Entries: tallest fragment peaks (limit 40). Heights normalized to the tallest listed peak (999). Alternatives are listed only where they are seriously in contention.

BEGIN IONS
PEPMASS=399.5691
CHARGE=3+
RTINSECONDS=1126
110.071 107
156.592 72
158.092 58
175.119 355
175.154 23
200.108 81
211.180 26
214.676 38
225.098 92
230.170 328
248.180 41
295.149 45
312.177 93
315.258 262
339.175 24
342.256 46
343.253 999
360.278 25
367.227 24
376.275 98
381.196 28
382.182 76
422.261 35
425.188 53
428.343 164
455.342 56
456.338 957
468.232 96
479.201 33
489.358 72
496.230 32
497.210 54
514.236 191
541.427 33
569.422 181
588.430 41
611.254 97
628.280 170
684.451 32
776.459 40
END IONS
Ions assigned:
mz,ion
175.119,y1
312.177,y2
156.592,y2 2+
200.108,y3 2+
514.236,y4
628.280,y5
343.253,b1
456.338,b2
569.422,b3
158.092,y1-NH3
295.149,y2-NH3
381.196,y3-H2O
382.182,y3-NH3
496.230,y4-H2O
497.210,y4-NH3
611.254,y5-NH3
315.258,a1
428.343,a2
541.427,a3
225.098,int(SH)
110.071,imm H
230.170,whole tag
Possible identities:
* (tmt)-LILNN(deam)SHR | confident
PTMs: a TMT 6/10/11-plex tag on the N-terminus and deamidation on N5; Calculated monoisotopic mass: 1195.6876 Da; Precursor error: -1.8 ppm; Explained intensity: 85%; Bond coverage: 7 of 7

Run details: Organism(s): Arabidopsis thaliana. Sample details: material: seedling. Peptides were produced with trypsin as the protease. Mass spectrometer Q Exactive, fragmentation HCD.